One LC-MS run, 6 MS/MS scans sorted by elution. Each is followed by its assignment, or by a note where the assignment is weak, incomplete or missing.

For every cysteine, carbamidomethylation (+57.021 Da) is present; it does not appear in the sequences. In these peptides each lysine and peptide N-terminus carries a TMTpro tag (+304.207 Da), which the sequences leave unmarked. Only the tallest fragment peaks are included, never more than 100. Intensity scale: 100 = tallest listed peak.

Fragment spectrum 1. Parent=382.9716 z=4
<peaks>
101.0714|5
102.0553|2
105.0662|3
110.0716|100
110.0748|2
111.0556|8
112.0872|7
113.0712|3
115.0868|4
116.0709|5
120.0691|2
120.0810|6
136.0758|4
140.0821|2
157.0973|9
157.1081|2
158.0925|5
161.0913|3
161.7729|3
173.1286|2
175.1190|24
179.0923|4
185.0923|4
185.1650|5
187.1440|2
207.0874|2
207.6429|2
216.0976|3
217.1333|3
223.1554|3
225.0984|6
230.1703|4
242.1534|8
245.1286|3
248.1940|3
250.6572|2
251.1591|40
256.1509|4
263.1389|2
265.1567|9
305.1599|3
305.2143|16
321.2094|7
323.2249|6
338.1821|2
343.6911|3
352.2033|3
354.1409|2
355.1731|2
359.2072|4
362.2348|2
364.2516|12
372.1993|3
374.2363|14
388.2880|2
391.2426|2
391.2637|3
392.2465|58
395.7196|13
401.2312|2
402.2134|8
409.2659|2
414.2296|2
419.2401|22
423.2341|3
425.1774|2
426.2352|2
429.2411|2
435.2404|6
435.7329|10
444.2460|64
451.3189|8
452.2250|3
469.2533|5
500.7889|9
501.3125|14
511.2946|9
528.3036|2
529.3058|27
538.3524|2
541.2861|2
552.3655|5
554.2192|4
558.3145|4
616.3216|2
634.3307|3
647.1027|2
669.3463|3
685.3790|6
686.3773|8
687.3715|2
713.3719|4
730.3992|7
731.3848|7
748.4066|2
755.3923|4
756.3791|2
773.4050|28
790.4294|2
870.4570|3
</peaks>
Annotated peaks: 175.1190 y1, 419.2401 y3, 352.2033 y5 2+, 790.4294 y6, 395.7196 y6 2+, 444.2460 y7 2+, 500.7889 y8 2+, 392.2465 b1, 529.3058 b2, 265.1567 b2 2+, 157.1081 y1-H2O, 158.0925 y1-NH3, 305.1599 y2-NH3, 401.2312 y3-H2O, 402.2134 y3-NH3, 558.3145 y4-NH3, 686.3773 y5-NH3, 343.6911 y5-NH3 2+, 773.4050 y6-NH3, 870.4570 y7-NH3, 435.2404 y7-H2O 2+, 435.7329 y7-NH3 2+, 511.2946 b2-H2O, 256.1509 b2-H2O 2+, 469.2533 b6-NH3 2+, 364.2516 a1, 501.3125 a2, 157.0973 int. PS-CO, 185.0923 int. PS, 216.0976 int. SQ, 217.1333 int. PF-CO, 245.1286 int. PF, 372.1993 int. SQR, 426.2352 int. LPSQ, 713.3719 int. PSQRPF, 101.0714 immonium Q, 110.0716 immonium H, 112.0872 immonium R-NH3, 120.0810 immonium F, 305.2143 cleaved tag
Best candidate: SHLPSQRPFR
Match confidence: 99%
Next best: none
Theoretical neutral mass: 1527.8595 Da
Neutral mass: 1527.857 Da
Termini: one end was not made by the enzyme

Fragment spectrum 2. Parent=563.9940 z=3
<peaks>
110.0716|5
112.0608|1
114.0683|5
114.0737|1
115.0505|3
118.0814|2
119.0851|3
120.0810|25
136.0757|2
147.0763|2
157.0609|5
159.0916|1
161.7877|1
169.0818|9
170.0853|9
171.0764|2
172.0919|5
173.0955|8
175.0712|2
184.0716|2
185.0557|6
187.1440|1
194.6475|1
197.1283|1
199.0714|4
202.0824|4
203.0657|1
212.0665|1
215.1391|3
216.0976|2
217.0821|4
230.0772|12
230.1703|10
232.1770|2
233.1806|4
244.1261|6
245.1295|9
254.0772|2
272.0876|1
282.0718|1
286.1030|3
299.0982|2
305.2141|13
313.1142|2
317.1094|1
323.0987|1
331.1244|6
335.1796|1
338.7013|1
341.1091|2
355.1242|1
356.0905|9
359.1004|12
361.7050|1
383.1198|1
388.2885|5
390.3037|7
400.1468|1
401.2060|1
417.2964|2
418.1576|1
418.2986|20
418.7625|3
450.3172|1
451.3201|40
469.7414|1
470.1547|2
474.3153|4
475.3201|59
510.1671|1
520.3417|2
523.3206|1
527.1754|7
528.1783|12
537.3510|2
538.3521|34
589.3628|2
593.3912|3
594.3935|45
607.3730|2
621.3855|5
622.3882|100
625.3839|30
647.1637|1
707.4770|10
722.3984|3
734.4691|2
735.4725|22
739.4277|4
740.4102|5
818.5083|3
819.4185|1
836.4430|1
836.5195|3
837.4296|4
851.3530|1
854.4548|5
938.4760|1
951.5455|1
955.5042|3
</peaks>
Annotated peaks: 451.3201 y1, 538.3521 y2, 625.3839 y3, 739.4277 y4, 854.4548 y5, 955.5042 y6, 418.2986 b1, 475.3201 b2, 622.3882 b3, 735.4725 b4, 836.5195 b5, 951.5455 b6, 520.3417 y2-H2O, 607.3730 y3-H2O, 722.3984 y4-NH3, 361.7050 y4-NH3 2+, 836.4430 y5-H2O, 837.4296 y5-NH3, 938.4760 y6-NH3, 469.7414 y6-NH3 2+, 818.5083 b5-H2O, 390.3037 a1, 594.3935 a3, 707.4770 a4, 147.0763 int. SS-CO, 157.0609 int. SS-H2O, 175.0712 int. SS, 184.0716 int. NS-H2O, 187.1440 int. IT-CO, 197.1283 int. IT-H2O, 199.0714 int. TN[+0.9840]-H2O, 202.0824 int. NS, 215.1391 int. IT, 217.0821 int. TN[+0.9840], 230.0772 int. N[+0.9840]N, 299.0982 int. N[+0.9840]NS-H2O, 313.1142 int. TN[+0.9840]N-H2O, 317.1094 int. N[+0.9840]NS, 331.1244 int. TN[+0.9840]N, 418.1576 int. TN[+0.9840]NS, 120.0810 immonium F, 305.2141 cleaved tag
Best candidate: LGFITN[+0.9840]NSSK
Match confidence: 70%
Next best: LGFITNN[+0.9840]SSK (confidence 25%)
Neutral mass: 1688.960 Da

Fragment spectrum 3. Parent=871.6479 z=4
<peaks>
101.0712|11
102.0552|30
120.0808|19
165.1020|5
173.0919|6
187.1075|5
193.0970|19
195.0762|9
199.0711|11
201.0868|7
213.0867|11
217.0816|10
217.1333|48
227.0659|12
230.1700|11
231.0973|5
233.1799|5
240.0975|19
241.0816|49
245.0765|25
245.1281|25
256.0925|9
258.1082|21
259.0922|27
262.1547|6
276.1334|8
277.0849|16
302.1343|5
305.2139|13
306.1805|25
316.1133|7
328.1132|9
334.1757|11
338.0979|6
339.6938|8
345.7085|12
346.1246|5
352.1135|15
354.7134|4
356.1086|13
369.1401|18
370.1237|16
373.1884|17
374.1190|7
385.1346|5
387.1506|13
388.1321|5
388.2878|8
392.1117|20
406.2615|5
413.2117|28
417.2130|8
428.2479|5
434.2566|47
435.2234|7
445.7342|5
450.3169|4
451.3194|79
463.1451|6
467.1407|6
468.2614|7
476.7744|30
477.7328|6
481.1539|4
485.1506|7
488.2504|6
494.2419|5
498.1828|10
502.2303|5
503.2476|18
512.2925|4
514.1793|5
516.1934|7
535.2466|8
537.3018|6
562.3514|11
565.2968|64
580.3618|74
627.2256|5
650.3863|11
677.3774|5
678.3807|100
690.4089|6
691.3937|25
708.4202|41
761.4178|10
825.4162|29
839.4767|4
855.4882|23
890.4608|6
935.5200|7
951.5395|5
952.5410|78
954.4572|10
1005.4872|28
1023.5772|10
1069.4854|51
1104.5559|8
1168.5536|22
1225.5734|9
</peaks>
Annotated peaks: 451.3194 y1, 580.3618 y2, 708.4202 y3, 354.7134 y3 2+, 855.4882 y4, 428.2479 y4 2+, 952.5410 y5, 476.7744 y5 2+, 1023.5772 y6, 512.2925 y6 2+, 434.2566 b1, 565.2968 b2, 678.3807 b3, 825.4162 b4, 954.4572 b5, 1069.4854 b6, 1168.5536 b7, 1225.5734 b8, 562.3514 y2-H2O, 690.4089 y3-H2O, 691.3937 y3-NH3, 345.7085 y3-H2O 2+, 935.5200 y5-NH3, 468.2614 y5-NH3 2+, 761.4178 b4-CH4SO, 890.4608 b5-CH4SO, 1005.4872 b6-CH4SO, 1104.5559 b7-CH4SO, 406.2615 a1, 537.3018 a2, 650.3863 a3, 173.0919 int. EA-CO, 199.0711 int. SE-H2O, 201.0868 int. EA, 217.0816 int. SE, 217.1333 int. PF-CO, 227.0659 int. ED-H2O, 231.0973 int. EE-CO, 240.0975 int. EQ-H2O, 241.0816 int. EE-H2O, 245.0765 int. ED, 245.1281 int. PF, 258.1082 int. EQ, 259.0922 int. EE, 276.1334 int. FQ, 277.0849 int. M[+15.9949]E, 316.1133 int. DEA, 328.1132 int. SEE-H2O, 346.1246 int. SEE, 356.1086 int. EED-H2O, 369.1401 int. EEQ-H2O, 370.1237 int. EEE-H2O, 373.1884 int. PFQ, 374.1190 int. EED, 387.1506 int. EEQ, 388.1321 int. EEE, 392.1117 int. M[+15.9949]ED, 502.2303 int. PFQE, 516.1934 int. EEEQ, 101.0712 immonium Q, 102.0552 immonium E, 120.0808 immonium F, 305.2139 cleaved tag
Best candidate: EMLM[+15.9949]EDVGSEEEQEEEDEAPFQEK picked at isotope +2
Match confidence: 99%
Next best: none
Theoretical neutral mass: 3480.5569 Da
Neutral mass: 3482.562 Da (M+2 peak)

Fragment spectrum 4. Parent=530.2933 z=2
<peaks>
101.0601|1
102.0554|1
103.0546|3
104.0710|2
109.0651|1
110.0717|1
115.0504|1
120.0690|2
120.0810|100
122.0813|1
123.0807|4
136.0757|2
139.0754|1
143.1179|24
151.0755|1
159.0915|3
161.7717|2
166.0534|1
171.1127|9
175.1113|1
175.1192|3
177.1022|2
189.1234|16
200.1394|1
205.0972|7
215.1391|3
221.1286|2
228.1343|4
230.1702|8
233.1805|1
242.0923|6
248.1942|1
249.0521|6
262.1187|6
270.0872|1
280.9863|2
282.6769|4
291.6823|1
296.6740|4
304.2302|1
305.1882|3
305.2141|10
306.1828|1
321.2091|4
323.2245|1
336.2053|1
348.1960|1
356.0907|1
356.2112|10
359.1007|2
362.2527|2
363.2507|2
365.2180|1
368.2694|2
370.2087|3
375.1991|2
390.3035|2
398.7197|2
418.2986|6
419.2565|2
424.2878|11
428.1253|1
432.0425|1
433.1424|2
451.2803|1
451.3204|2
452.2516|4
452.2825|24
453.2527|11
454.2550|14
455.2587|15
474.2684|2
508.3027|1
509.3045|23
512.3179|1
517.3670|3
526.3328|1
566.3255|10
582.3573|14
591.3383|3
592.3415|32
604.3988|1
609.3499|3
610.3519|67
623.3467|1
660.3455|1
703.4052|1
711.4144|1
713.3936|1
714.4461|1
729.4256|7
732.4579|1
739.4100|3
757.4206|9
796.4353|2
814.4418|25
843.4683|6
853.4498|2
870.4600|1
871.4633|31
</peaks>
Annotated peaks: 189.1234 y2, 452.2825 b1, 509.3045 b2, 610.3519 b3, 757.4206 b4, 814.4418 b5, 871.4633 b6, 171.1127 y2-H2O, 228.1343 y3-H2O, 592.3415 b3-H2O, 739.4100 b4-H2O, 796.4353 b5-H2O, 853.4498 b6-H2O, 424.2878 a1, 582.3573 a3, 729.4256 a4, 843.4683 a6, 115.0504 int. GG, 177.1022 int. FG-CO, 205.0972 int. FG, 262.1187 int. FGG, 120.0810 immonium F, 305.2141 cleaved tag
Best candidate: FGTFGGLG
Match confidence: 95%
Next best: none
Theoretical neutral mass: 1058.5721 Da
Neutral mass: 1058.572 Da
Termini: one end was not made by the enzyme

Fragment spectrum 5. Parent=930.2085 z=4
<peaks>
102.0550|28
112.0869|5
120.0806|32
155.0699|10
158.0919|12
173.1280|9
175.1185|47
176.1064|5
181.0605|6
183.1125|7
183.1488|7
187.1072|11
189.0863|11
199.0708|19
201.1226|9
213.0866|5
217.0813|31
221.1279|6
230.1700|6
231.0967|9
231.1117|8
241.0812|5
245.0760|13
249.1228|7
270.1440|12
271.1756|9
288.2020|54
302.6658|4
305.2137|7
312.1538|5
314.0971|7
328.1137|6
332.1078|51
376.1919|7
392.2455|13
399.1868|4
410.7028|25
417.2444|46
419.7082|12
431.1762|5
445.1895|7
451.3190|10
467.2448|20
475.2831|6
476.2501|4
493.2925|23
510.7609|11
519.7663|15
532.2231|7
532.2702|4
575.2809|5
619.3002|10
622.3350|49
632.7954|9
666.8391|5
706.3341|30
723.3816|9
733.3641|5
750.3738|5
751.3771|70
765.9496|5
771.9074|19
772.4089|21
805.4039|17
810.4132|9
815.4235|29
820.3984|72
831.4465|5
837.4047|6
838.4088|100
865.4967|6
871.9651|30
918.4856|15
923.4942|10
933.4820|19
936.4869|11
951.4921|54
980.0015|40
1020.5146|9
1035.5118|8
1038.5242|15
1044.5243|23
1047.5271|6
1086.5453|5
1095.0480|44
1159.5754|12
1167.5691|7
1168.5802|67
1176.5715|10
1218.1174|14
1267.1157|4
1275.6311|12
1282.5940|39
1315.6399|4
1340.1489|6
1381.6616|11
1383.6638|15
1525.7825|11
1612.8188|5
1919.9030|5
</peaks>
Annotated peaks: 175.1185 y1, 288.2020 y2, 417.2444 y3, 532.2702 y4, 619.3002 y5, 706.3341 y6, 805.4039 y7, 918.4856 y8, 1047.5271 y9, 1176.5715 y10, 666.8391 y11 2+, 723.3816 y12 2+, 771.9074 y13 2+, 815.4235 y14 2+, 871.9651 y15 2+, 936.4869 y16 2+, 980.0015 y17 2+, 1044.5243 y18 2+, 1095.0480 y19 2+, 1168.5802 y20 2+, 1218.1174 y21 2+, 1275.6311 y22 2+, 1340.1489 y23 2+, 1383.6638 y24 2+, 392.2455 b1, 493.2925 b2, 622.3350 b3, 751.3771 b4, 838.4088 b5, 951.4921 b6, 1038.5242 b7, 1167.5691 b8, 1282.5940 b9, 1381.6616 b10, 158.0919 y1-NH3, 271.1756 y2-NH3, 1315.6399 y11-NH3, 1525.7825 y13-NH3, 1612.8188 y14-NH3, 1035.5118 y18-H2O 2+, 1159.5754 y20-H2O 2+, 1267.1157 y22-NH3 2+, 475.2831 b2-H2O, 733.3641 b4-H2O, 820.3984 b5-H2O, 933.4820 b6-H2O, 1020.5146 b7-H2O, 810.4132 a5, 923.4942 a6, 173.1280 int. SL-CO, 183.1125 int. SL-H2O, 187.1072 int. VS, 189.0863 int. ES-CO, 199.0708 int. ES-H2O, 201.1226 int. SL, 213.0866 int. TE-H2O, 217.0813 int. ES, 221.1279 int. FT-CO, 231.0967 int. TE, 231.1117 int. FT-H2O, 245.0760 int. ED, 249.1228 int. FT, 314.0971 int. SED-H2O, 332.1078 int. SED, 431.1762 int. SEDV, 445.1895 int. LSED, 102.0550 immonium E, 112.0869 immonium R-NH3, 120.0806 immonium F, 305.2137 cleaved tag, 772.4089 y13 2+ 13C
Best candidate: STEESLSEDVFTESELSPIREELVSSDELR picked at isotope +1
Match confidence: 99%
Next best: none
Theoretical neutral mass: 3715.8124 Da
Neutral mass: 3716.805 Da (M+1 peak)

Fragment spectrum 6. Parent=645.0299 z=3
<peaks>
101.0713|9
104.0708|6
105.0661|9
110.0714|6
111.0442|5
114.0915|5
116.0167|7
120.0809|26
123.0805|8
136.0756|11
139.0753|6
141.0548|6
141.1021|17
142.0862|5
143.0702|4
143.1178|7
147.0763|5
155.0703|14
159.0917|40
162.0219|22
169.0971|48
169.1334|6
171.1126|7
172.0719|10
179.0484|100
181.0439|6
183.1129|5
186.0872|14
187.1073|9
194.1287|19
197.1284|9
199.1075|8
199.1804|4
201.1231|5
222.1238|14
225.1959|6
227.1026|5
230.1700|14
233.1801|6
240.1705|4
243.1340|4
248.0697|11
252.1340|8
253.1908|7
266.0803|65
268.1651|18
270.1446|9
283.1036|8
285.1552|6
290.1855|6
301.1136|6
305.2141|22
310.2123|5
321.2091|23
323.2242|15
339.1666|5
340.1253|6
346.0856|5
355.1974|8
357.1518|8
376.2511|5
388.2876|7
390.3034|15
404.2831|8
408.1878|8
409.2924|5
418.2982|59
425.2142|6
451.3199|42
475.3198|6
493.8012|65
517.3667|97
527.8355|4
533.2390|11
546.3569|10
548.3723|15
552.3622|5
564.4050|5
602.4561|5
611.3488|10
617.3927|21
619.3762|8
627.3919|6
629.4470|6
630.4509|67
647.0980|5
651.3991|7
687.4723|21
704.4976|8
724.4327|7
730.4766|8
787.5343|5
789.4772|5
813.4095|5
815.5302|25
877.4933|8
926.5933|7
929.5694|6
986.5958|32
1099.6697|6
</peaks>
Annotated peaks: 179.0484 y1, 266.0803 y2, 533.2390 y5, 418.2982 b1, 517.3667 b2, 630.4509 b3, 687.4723 b4, 815.5302 b5, 929.5694 b6, 986.5958 b7, 1099.6697 b8, 248.0697 y2-H2O, 390.3034 a1, 602.4561 a3, 787.5343 a5, 252.1340 int. TPA-H2O, 268.1651 int. PAV, 270.1446 int. TPA, 285.1552 int. NGI, 355.1974 int. PAVS, 357.1518 int. GQNG, 101.0713 immonium Q, 305.2141 cleaved tag
Best candidate: LVIGQNGILSTPAVSC
Match confidence: 99%
Next best: none
Theoretical neutral mass: 1932.0675 Da
Neutral mass: 1932.068 Da
Termini: one end was not made by the enzyme

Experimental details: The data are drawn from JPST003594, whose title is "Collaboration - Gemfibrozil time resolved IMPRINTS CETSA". Sampled organism(s): Homo sapiens. Recorded for this sample: strain: PC3; fraction: 17. Peptides were generated by digestion with trypsin. The mass spectrometer used was Q Exactive, with HCD as the fragmentation method.